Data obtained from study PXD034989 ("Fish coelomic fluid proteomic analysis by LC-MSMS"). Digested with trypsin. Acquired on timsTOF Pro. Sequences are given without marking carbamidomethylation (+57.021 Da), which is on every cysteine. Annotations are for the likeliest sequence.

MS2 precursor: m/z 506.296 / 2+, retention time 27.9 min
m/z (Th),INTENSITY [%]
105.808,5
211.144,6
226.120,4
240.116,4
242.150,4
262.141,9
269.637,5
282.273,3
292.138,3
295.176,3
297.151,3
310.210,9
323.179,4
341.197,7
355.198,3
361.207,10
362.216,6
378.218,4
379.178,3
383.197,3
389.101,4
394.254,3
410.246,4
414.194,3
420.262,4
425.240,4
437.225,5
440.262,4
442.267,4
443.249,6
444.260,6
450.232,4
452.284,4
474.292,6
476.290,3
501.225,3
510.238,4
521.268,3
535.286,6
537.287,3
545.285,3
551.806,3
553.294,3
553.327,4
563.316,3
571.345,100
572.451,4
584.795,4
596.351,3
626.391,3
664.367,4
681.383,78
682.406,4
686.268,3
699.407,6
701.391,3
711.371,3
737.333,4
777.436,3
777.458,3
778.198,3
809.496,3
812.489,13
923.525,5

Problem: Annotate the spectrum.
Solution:
262.14 y2
361.21 y3
474.29 y4
571.35 y5
699.41 y6
812.49 y7
341.20 y6-H2O++
923.53 y8-NH3
295.18 b3-H2O
521.27 b5-NH3
211.14 internal PL
226.12 internal QP
242.15 internal QI
425.24 internal PLVD
452.28 internal IQPL

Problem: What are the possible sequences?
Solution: AQIQPLVDK, firm

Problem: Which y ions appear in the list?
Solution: y2, y3, y4, y5, y6 and y7.

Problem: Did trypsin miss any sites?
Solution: The peptide contains none.

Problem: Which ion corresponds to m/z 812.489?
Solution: That's y7 at m/z 812.489, in other words the last 7 residues (IQPLVDK), charge 1+.

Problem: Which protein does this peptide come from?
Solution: Antifreeze protein type IV (LOC116036105, A0A8C9YIJ4, Sander lucioperca), residues 125 to 133.